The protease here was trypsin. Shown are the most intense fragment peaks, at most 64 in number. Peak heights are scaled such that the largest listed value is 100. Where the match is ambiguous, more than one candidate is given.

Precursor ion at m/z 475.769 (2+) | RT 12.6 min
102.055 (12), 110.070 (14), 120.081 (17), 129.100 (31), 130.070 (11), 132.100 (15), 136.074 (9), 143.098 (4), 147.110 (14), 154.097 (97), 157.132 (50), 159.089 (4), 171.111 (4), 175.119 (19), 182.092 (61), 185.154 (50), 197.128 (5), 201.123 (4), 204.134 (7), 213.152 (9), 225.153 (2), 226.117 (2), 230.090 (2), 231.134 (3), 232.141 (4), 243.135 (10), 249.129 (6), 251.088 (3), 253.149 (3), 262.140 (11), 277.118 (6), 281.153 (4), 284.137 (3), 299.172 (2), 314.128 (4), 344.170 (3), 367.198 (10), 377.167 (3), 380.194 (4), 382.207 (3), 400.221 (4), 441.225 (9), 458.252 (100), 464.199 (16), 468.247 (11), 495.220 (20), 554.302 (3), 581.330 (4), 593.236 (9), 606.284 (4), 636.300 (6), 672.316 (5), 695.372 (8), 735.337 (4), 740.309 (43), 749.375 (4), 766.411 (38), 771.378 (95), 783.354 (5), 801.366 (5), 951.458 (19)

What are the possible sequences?
AIANITYGK
P(correct): 99%
Also possible: none in contention

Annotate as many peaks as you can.
157.132 → a2
766.411 → y7
468.247 → y4
367.198 → y3
136.074 → imm Y
695.372 → y6
204.134 → y2
581.330 → y5